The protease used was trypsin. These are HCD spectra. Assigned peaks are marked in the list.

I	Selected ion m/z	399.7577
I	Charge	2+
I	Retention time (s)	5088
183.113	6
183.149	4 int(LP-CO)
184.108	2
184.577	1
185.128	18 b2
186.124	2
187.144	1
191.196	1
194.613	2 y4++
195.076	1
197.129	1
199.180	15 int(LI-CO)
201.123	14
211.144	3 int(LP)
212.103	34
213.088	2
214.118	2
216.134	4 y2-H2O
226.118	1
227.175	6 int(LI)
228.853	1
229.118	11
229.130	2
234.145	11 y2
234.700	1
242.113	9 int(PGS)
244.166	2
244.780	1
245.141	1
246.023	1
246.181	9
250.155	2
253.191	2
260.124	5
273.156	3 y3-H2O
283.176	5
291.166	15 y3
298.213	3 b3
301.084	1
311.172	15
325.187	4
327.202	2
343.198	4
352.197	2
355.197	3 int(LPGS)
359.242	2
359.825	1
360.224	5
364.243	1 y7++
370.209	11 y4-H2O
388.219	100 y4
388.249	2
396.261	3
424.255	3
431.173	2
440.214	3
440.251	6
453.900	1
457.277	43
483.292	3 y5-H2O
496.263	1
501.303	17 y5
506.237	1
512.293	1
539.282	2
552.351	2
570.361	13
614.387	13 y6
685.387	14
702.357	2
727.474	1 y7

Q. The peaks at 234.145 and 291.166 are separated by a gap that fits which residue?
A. Subtraction gives 57.021, which matches the residue mass of glycine (G) (57.021).

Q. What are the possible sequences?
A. ALILPGSK (prob. 99%)
Probable co-eluting peptide: IDLPNVK (2+, m/z 399.74): 229.118 (b2) | 246.181 (y2) | 360.224 (y3) | 457.277 (y4) | 570.361 (y5) | 685.387 (y6)